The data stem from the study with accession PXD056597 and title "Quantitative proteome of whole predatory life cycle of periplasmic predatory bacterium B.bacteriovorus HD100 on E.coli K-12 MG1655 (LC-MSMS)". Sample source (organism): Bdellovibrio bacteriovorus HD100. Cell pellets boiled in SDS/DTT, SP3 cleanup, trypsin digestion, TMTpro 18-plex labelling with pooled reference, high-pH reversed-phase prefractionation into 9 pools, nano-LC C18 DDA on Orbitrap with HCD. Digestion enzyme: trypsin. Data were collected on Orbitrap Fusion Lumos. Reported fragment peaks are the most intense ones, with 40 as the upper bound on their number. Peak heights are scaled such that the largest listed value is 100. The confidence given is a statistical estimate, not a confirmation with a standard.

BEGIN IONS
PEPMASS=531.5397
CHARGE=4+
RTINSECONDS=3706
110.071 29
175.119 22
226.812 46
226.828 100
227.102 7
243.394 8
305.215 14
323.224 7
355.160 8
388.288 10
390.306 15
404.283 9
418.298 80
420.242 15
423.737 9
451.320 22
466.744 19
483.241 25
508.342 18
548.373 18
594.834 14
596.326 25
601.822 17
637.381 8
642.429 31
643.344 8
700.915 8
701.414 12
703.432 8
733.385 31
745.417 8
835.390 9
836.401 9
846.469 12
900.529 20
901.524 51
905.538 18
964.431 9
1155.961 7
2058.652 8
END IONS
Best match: [TMTpro]-ILQDM[Oxidation]GAEVIHLGHNR (0.90)
Monoisotopic mass: 2122.1278 Da | Mass error: +0.9 ppm | Cleavages seen: 7 of 15 | Precursor neutral mass: 2122.130 Da | Residues the ladder does not order: L2-M5, G6-V9, G13-N15
Peak identities: [(110.071, "H immonium"), (175.119, "y1"), (305.215, "cleaved tag"), (390.306, "a1"), (418.298, "b1"), (423.737, "y7²⁺"), (483.241, "y4"), (596.326, "y5"), (601.822, "y11²⁺"), (733.385, "y6"), (846.469, "y7")]